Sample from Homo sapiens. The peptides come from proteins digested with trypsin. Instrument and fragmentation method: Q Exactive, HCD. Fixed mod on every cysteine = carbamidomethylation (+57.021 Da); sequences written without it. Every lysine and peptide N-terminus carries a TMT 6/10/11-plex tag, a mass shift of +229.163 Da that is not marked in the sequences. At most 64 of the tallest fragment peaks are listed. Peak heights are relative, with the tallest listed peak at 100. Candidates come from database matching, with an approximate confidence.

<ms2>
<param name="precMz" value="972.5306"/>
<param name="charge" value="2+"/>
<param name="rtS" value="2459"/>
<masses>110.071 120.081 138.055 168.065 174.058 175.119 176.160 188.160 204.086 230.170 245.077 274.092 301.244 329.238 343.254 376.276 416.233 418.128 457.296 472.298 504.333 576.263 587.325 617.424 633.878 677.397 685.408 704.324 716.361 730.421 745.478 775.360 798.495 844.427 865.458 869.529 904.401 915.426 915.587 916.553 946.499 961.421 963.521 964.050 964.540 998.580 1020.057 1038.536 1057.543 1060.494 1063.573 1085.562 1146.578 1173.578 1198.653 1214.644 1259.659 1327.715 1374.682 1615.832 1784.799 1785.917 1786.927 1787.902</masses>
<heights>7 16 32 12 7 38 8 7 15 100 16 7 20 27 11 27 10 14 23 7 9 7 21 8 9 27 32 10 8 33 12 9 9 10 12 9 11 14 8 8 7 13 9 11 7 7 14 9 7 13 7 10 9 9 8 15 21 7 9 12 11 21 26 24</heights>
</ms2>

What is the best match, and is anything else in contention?
VQLDLAETDLSQGVAR - 99%

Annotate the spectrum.
y1 at 175.119; cleaved tag at 230.170; a1 at 301.244; b1 at 329.238; b2 at 457.296; b4 at 685.408; y7 at 730.421; b5 at 798.495; b6 at 869.529; y9 at 946.499; parent-H2O^2+ at 963.521; b7 at 998.580; y11 at 1146.578; b9 at 1214.644; y12 at 1259.659; b10 at 1327.715; y13 at 1374.682; y15 at 1615.832

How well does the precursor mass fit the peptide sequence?
theoretical_mz=972.5336; error=-3.1 ppm.

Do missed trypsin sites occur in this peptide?
Missed sites: 0.

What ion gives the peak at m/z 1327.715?
The peak at m/z 1327.715 comes from b10, that is, the first 10 residues (VQLDLAETDL), charge 1+.